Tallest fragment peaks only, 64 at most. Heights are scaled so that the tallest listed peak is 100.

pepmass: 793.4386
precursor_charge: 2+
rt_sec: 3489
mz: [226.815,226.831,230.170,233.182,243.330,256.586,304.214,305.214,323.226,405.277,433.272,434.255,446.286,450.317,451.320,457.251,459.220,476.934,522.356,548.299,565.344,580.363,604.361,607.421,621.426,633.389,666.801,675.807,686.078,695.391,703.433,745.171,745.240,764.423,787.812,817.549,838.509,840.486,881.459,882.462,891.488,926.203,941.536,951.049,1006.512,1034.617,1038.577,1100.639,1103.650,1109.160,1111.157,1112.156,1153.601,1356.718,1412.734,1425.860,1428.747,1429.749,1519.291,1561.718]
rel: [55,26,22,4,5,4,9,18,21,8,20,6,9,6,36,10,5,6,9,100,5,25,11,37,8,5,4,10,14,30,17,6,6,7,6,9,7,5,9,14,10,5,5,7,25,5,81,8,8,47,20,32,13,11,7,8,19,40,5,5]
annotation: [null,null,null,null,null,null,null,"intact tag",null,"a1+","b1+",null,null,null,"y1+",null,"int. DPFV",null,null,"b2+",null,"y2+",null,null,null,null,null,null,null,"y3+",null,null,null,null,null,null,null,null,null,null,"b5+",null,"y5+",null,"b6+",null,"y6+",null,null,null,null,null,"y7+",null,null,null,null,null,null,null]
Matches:
- [TMTpro]-QDPFVDEK[TMTpro] - 0.99
Molecular formula: C59[13C]14H114N12[15N]4O22
Monoisotopic mass: 1584.8645 Da
Error: -1.1 ppm
Intensity explained: 39%
Backbone bonds with an ion: 6 of 7
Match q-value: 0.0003
Measured neutral mass: 1584.863 Da
Residues the ladder does not order: F4-V5

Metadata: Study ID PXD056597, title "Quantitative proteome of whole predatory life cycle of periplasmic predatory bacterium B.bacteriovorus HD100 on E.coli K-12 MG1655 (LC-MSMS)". Source organism: Bdellovibrio bacteriovorus HD100. Recorded for this sample: strain: HD100 and K-12 MG1655; material: cell pellet; genotype: wild type; medium: Ca/HEPES buffer. The proteins were cleaved with trypsin. The mass spectrometer used for acquisition was Orbitrap Fusion Lumos.